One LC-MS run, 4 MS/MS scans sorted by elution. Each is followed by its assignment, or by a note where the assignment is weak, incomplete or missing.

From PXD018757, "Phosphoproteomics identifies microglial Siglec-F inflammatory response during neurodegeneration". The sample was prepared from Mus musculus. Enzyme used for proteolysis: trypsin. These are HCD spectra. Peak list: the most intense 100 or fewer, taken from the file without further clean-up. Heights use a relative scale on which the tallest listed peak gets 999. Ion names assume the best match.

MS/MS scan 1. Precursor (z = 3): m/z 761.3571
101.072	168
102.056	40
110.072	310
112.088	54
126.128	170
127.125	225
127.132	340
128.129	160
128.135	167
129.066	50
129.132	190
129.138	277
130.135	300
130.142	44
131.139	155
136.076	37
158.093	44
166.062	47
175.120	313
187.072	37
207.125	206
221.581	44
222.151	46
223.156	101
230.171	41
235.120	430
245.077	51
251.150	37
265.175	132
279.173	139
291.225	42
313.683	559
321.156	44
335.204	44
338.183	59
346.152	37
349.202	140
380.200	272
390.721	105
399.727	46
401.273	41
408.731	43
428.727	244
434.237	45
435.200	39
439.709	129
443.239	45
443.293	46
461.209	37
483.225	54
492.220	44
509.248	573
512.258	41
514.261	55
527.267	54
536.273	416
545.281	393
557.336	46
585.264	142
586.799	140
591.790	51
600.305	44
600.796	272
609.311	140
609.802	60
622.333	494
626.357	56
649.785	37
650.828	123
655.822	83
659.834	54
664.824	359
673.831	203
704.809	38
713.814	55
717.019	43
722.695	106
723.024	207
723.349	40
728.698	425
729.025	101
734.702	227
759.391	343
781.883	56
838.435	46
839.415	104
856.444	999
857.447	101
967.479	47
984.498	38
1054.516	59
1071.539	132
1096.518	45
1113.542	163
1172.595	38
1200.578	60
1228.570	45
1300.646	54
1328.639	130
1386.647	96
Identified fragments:
175.120 y(1) +R
338.183 y(2) +Y
509.248 y(4) +GN
622.333 y(5) +I
759.391 y(6) +H
380.200 y(6)^2
856.444 y(7) +P
428.727 y(7)^2
984.498 y(8) +Q
1113.542 y(9) +E
1228.570 y(10) +D
1386.647 y(12) +SA
443.293 b(2) +[TMT6plex]-GR
222.151 b(2)^2
557.336 b(3) +N
279.173 b(3)^2
585.264 b(9)^2
649.785 b(10)^2 +E
713.814 b(11)^2 +Q
158.093 y(1)-17
321.156 y(2)-17
435.200 y(3)-17
492.220 y(4)-17
839.415 y(7)-17
967.479 y(8)-17
1096.518 y(9)-17
626.357 b(4)-98
313.683 b(4)-98^2
349.202 b(5)-98^2
399.727 b(6)-98^2
439.709 b(6)-18^2
443.239 b(7)-98^2
483.225 b(7)-18^2
1071.539 b(9)-98
536.273 b(9)-98^2
1200.578 b(10)-98
600.796 b(10)-98^2
1328.639 b(11)-98
664.824 b(11)-98^2
704.809 b(11)-18^2
781.883 b(13)-98^2
728.698 precursor-98^3
187.072 int. AD
207.125 int. PH-28
223.156 int. HI-28
235.120 int. PH
245.077 int. DE
251.150 int. HI
101.072 immonium Q
102.056 immonium E
110.072 immonium H
112.088 immonium R-17
136.076 immonium Y
230.171 tag ion
126.128 tag reporter
127.125 tag reporter
127.132 tag reporter
128.129 tag reporter
128.135 tag reporter
129.132 tag reporter
129.138 tag reporter
130.135 tag reporter
130.142 tag reporter
131.139 tag reporter
857.447 y(7)+i
Best hit: [TMT6plex]-GRNS[Phospho]ATSADEQPHIGNYR - 0.98
Precursor mass error: +2.4 ppm
Backbone bonds with an ion: 12 of 17
Source protein: Serine/threonine-protein kinase MARK2 (Mark2, Q05512)

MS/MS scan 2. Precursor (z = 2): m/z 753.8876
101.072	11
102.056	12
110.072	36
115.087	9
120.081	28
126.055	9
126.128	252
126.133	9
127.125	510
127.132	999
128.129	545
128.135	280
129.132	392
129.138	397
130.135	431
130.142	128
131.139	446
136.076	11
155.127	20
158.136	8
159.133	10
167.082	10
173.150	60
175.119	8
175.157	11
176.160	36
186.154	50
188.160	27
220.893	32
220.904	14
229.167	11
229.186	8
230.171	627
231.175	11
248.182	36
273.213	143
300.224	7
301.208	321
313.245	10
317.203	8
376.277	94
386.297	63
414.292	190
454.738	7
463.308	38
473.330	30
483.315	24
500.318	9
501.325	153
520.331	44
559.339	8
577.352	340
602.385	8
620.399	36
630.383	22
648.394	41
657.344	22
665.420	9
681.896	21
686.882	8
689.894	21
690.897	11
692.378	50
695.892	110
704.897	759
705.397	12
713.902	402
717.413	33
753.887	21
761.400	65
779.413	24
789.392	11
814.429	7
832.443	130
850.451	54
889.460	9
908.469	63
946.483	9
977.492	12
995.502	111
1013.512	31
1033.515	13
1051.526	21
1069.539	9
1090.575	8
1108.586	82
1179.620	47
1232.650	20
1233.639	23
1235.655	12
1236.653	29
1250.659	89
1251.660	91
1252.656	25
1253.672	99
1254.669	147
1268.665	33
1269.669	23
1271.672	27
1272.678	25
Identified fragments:
376.277 y(1) +K[TMT6plex]
463.308 y(2) +S
520.331 y(3) +G
577.352 y(4) +G
692.378 y(5) +D
301.208 b(1) +[TMT6plex]-A
414.292 b(2) +L
501.325 b(3) +S
648.394 b(4) +F
559.339 y(4)-18
761.400 y(6)-98
908.469 y(7)-98
454.738 y(7)-98^2
995.502 y(8)-98
1108.586 y(9)-98
483.315 b(3)-18
630.383 b(4)-18
717.413 b(5)-98
832.443 b(6)-98
889.460 b(7)-98
946.483 b(8)-98
1033.515 b(9)-98
273.213 a(1)
386.297 a(2)
473.330 a(3)
620.399 a(4)
704.897 precursor-98^2
753.887 precursor^2
120.081 immonium F
230.171 tag ion
126.128 tag reporter
126.133 tag reporter
127.125 tag reporter
127.132 tag reporter
128.129 tag reporter
128.135 tag reporter
129.132 tag reporter
129.138 tag reporter
130.135 tag reporter
130.142 tag reporter
131.139 tag reporter
231.175 tag ion+i
705.397 precursor-98^2+i
Best hit: [TMT6plex]-ALSFS[Phospho]DGGSK[TMT6plex] - 0.99
Precursor mass error: +4.9 ppm
Backbone bonds with an ion: 9 of 9
Source protein: Leucine zipper putative tumor suppressor 1 (Lzts1, P60853)

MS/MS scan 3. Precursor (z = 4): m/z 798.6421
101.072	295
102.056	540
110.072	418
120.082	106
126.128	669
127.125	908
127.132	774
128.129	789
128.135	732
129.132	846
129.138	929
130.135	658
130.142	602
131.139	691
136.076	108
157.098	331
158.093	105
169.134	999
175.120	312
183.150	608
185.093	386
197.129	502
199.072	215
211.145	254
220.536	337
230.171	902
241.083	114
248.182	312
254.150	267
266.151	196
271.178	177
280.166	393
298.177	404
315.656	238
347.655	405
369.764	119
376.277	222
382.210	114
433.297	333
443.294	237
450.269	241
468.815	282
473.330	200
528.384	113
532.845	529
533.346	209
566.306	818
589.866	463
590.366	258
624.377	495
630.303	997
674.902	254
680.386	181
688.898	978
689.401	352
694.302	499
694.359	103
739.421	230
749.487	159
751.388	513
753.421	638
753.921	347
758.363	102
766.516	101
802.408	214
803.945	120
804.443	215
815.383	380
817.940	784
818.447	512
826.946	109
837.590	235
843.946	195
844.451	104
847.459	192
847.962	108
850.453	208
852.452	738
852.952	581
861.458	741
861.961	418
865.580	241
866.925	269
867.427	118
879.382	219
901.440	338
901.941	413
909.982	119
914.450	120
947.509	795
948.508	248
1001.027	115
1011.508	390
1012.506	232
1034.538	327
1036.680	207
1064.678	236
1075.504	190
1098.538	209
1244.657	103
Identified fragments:
175.120 y(1) +R
694.302 y(6)
347.655 y(6)^2
879.382 y(8) +GQ
1075.504 y(10) +PV
443.294 b(2) +[TMT6plex]-GR
766.516 b(5) +IPI
865.580 b(6) +V
433.297 b(6)^2
468.815 b(7)^2 +A
1064.678 b(8) +Q
532.845 b(8)^2
589.866 b(9)^2 +N
802.408 b(12)^2 +S[Phospho]EE
866.925 b(13)^2 +E
158.093 y(1)-17
630.303 y(6)-64
315.656 y(6)-64^2
758.363 y(7)-64
815.383 y(8)-64
914.450 y(9)-64
1011.508 y(10)-64
1098.538 y(11)-64
749.487 b(5)-17
624.377 b(10)-98^2
688.898 b(11)-98^2
753.421 b(12)-98^2
817.940 b(13)-98^2
861.458 b(14)-98^2
901.440 b(14)-18^2
901.941 b(14)-17^2
909.982 b(15)-98^2
528.384 a(3)
837.590 a(6)
1036.680 a(8)
254.150 int. PVG
280.166 int. SPL-18
298.177 int. SPL
382.210 int. PVGQ
101.072 immonium Q
102.056 immonium E
230.171 tag ion
126.128 tag reporter
127.125 tag reporter
127.132 tag reporter
128.129 tag reporter
128.135 tag reporter
129.132 tag reporter
129.138 tag reporter
130.135 tag reporter
130.142 tag reporter
131.139 tag reporter
533.346 b(8)^2+i
590.366 b(9)^2+i
689.401 b(11)-98^2+i
753.921 b(12)-98^2+i
818.447 b(13)-98^2+i
861.961 b(14)-98^2+i
867.427 b(13)^2+i
1012.506 y(10)-64+i
Best hit: [TMT6plex]-GRIPIVAQNS[Phospho]EEESPLSPVGQPM[Oxidation]GM[Oxidation]AR - 0.99
Precursor mass error: +1.2 ppm
Backbone bonds with an ion: 12 of 26
Source protein: Protein piccolo (Pclo, Q9QYX7)

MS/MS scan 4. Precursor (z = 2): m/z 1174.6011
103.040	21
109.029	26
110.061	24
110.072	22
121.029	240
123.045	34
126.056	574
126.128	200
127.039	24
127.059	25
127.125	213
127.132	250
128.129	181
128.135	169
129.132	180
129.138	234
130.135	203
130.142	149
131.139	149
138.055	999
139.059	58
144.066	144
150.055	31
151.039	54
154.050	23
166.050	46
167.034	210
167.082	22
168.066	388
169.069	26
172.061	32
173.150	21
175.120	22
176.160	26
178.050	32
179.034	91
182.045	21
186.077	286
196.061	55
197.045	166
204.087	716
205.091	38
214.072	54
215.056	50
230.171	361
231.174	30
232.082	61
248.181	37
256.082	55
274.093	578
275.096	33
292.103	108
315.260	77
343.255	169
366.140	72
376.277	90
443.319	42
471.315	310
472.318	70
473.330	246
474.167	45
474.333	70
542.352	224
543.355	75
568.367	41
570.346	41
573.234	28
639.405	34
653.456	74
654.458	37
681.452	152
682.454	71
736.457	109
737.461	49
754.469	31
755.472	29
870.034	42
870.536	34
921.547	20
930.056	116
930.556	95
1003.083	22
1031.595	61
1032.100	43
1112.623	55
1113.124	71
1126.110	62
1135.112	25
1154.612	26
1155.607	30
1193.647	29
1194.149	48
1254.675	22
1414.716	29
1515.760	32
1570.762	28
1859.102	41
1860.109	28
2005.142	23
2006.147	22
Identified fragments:
376.277 y(1) +K[TMT6plex]
473.330 y(2) +P
343.255 b(1) +[TMT6plex]-L
471.315 b(2) +Q
568.367 b(3) +P
681.452 b(4) +L
1154.612 b(8)
542.352 y(3)-98
639.405 y(4)-98
736.457 y(5)-98
315.260 a(1)
443.319 a(2)
653.456 a(4)
230.171 tag ion
126.128 tag reporter
127.125 tag reporter
127.132 tag reporter
128.129 tag reporter
128.135 tag reporter
129.132 tag reporter
129.138 tag reporter
130.135 tag reporter
130.142 tag reporter
131.139 tag reporter
231.174 tag ion+i
472.318 b(2)+i
474.333 y(2)+i
543.355 y(3)-98+i
654.458 a(4)+i
682.454 b(4)+i
737.461 y(5)-98+i
1155.607 b(8)+i
Best hit: [TMT6plex]-LQPLPSC[Carbamidomethyl]EVC[Carbamidomethyl]TPPS[Phospho]PK[TMT6plex] - 0.75; alternatively [TMT6plex]-LQPLPSC[Carbamidomethyl]EVC[Carbamidomethyl]T[Phospho]PPSPK[TMT6plex] - 0.25
The fragments leave the site open.
Source protein: Regulator of G-protein signaling 19 (Rgs19, Q9CX84)